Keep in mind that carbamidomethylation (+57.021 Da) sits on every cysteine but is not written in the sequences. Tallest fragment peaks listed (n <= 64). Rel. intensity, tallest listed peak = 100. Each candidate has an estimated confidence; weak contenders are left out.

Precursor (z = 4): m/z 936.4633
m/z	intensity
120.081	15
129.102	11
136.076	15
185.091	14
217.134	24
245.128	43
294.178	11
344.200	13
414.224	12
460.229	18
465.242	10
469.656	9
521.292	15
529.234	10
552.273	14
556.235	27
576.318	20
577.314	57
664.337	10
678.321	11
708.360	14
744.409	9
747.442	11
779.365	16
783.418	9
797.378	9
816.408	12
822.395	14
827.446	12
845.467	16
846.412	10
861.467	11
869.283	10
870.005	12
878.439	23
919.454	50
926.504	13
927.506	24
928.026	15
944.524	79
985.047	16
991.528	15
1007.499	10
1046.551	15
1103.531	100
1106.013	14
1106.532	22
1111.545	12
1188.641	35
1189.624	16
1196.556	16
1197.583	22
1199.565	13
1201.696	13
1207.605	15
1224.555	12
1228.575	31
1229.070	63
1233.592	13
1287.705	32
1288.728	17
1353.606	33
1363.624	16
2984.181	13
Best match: KIGYNPATVPFVPISGWHGDNM(ox)LEPSPNMPWFK, 90%
Chemical formula: C175H252N42O46S2
Monoisotopic mass: 3741.8112 Da
Precursor error: +3.4 ppm
Intensity explained: 62%
Bond coverage: 14 of 32
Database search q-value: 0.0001
Neutral mass: 3741.824 Da
Residues whose order the peaks leave open: K1-N5, P6-A7, P13-M22, L23-E24, P25-S26, P30-W31, F32-K33
Ion assignments: 294.18 is y(2)+ | 577.31 is y(4)+ | 708.36 is y(5)+ | 822.40 is y(6)+ | 919.45 is y(7)+ | 460.23 is y(7)++ | 1103.53 is y(9)+ | 552.27 is y(9)++ | 1228.58 is y(21)++ | 576.32 is b(5)+ | 744.41 is b(7)+ | 845.47 is b(8)+ | 944.52 is b(9)+ | 521.29 is b(10)++ | 1188.64 is b(11)+ | 1287.71 is b(12)+ | 1199.57 is b(22)++ | 129.10 is y(1)-H2O+ | 664.34 is y(11)-H2O++ | 827.45 is b(8)-H2O+ | 414.22 is b(8)-H2O++ | 926.50 is b(9)-H2O+ | 927.51 is b(9)-NH3+ | 185.09 is int(PS) | 217.13 is int(PF-CO) | 245.13 is int(PF) | 344.20 is int(VPF) | 120.08 is F immonium | 136.08 is Y immonium | 1229.07 is y(21)++ 13C

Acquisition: Derived from Rattus norvegicus. The protease used was trypsin. Instrument and fragmentation method: Orbitrap Exploris 480, HCD.